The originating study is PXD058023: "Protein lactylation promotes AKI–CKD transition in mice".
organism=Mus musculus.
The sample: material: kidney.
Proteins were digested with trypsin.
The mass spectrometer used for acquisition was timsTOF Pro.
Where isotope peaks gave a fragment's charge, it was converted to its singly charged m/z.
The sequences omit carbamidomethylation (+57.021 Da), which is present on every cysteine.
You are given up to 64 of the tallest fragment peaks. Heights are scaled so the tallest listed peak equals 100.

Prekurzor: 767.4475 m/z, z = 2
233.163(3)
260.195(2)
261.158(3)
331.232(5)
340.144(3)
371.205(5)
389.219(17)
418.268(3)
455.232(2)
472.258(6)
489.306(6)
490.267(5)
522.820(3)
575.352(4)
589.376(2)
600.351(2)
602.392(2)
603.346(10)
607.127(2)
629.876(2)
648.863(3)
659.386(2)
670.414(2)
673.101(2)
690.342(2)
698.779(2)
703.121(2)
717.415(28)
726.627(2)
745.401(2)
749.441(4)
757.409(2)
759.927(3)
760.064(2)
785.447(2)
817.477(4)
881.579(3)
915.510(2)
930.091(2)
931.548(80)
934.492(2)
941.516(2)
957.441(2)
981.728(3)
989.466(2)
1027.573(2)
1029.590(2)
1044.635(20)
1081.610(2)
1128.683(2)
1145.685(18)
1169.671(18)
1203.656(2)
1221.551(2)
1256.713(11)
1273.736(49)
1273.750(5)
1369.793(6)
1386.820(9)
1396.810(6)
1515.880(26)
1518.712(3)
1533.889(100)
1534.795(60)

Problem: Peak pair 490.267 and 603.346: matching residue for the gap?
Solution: Subtraction gives 113.079, which matches the residue mass of leucine or isoleucine (L/I) (113.084).

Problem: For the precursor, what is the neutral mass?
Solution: M = (m/z − 1.00728) × 2 = 1532.880 Da.

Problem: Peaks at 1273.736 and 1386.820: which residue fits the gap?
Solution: The peaks are 113.084 apart, matching leucine or isoleucine (L/I) with residue mass 113.084.

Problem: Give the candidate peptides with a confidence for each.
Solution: FLQTIK[hydroxyisobutyryl]DIASAIK (prob. 0.90)

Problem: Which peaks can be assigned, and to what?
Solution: 233.163 (a(2)); 260.195 (y(2)); 261.158 (b(2)); 331.232 (y(3)); 371.205 (b(3)-H2O); 389.219 (b(3)); 418.268 (y(4)); 472.258 (b(4)-H2O); 489.306 (y(5)); 490.267 (b(4)); 522.820 (y(9)(2+)); 575.352 (a(5)); 602.392 (y(6)); 603.346 (b(5)); 717.415 (y(7)); 817.477 (b(6)); 931.548 (y(8)); 1027.573 (b(8)-H2O); 1044.635 (y(9)); 1145.685 (y(10)); 1203.656 (b(10)); 1256.713 (b(11)-H2O); 1273.736 (y(11)); 1369.793 (b(12)-H2O); 1386.820 (y(12)); 1533.889 (precursor)

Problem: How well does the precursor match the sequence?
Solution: The deviation from the calculated m/z of 767.4480 is -0.6 ppm.

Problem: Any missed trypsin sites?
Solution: No.

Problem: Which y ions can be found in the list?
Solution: y2, y3, y4, y5, y6, y7, y8, y9, y10, y11 and y12.